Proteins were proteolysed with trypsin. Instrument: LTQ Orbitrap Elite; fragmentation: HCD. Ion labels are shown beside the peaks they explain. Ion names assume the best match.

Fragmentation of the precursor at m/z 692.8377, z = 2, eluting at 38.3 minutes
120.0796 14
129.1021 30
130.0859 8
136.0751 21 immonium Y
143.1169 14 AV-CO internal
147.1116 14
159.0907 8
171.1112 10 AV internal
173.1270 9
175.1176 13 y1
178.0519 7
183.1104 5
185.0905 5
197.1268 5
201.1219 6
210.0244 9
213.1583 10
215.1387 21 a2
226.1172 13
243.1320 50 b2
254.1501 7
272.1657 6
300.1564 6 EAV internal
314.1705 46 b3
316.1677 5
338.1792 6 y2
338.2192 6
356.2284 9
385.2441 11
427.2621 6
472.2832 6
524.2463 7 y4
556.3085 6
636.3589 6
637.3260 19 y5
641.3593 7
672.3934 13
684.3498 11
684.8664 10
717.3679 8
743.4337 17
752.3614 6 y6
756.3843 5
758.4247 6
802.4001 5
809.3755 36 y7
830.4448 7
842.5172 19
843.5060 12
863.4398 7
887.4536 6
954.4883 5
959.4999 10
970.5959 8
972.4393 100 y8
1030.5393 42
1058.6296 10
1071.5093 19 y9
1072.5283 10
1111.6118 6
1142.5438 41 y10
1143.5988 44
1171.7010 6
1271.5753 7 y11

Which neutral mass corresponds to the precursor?
It is 1383.661 Da, since (m/z − 1.00728) × 2 gives that value.

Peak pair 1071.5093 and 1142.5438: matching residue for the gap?
A residue mass of 71.0371, that of alanine (A), matches the observed gap of 71.0345.

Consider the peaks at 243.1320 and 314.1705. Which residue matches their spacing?
A difference of 71.0385 is observed; it matches alanine (A), residue mass 71.0371.

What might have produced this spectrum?
1. LEAVYGDLGEYR, near certain

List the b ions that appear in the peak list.
b2 and b3.

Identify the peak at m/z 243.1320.
The annotation at m/z 243.1320 is b2, which stands for the first 2 residues (LE), charge 1+.

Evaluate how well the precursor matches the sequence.
By calculation the m/z is 692.8408, which means an error of -4.5 ppm.

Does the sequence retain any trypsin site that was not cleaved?
None present.